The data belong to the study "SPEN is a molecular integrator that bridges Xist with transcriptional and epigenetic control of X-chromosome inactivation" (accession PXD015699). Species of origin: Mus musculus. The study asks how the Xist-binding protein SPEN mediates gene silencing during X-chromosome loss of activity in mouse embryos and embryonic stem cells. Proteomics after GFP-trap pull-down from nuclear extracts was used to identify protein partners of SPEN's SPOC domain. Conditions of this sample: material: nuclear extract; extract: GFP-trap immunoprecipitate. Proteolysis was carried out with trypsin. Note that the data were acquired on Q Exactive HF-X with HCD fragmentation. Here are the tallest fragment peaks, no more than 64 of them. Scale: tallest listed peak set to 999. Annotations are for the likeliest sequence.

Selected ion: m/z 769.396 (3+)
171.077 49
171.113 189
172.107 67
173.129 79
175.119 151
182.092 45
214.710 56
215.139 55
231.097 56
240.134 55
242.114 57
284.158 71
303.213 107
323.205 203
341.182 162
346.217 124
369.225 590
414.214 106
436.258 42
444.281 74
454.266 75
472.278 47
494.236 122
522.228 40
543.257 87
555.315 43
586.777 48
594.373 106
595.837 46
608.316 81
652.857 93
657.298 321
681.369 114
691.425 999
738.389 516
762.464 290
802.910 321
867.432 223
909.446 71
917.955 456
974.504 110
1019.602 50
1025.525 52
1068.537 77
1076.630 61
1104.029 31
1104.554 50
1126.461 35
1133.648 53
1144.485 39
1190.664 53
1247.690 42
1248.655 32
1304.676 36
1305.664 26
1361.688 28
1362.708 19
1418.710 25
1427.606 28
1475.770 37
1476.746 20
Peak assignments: y_1 (175.119), y_3 (369.225), y_5 (594.373), y_6 (691.425), y_6++ (346.217), y_7 (762.464), y_10 (1019.602), y_11 (1076.630), y_12 (1133.648), y_13 (1190.664), y_13++ (595.837), y_14 (1247.690), y_15++ (652.857), y_16++ (681.369), y_18 (1475.770), y_18++ (738.389), y_19++ (802.910), y_20++ (867.432), y_21++ (917.955), y_22++ (974.504), y_24++ (1068.537), b_2 (171.113), b_5 (472.278), y_21-NH3++ (909.446), b_3-H2O (240.134), b_4-H2O (341.182), b_5-H2O (454.266), b_6-H2O (555.315), a_5 (444.281), TL internal (215.139), TE internal (231.097), PPK internal (323.205)
Shortlist:
1) VASTLTEEGGGGGGGGGTVAPPKPPR (99%)
PTMs: none | Calculated monoisotopic mass: 2305.1662 Da | From protein: Zinc finger protein 384 (Zfp384, Q3U1E7) | Species: Mus musculus | Observed mass: 2305.166 Da | Order taken from the database: V1-A2, S3-T4, G17-V19, P22-K23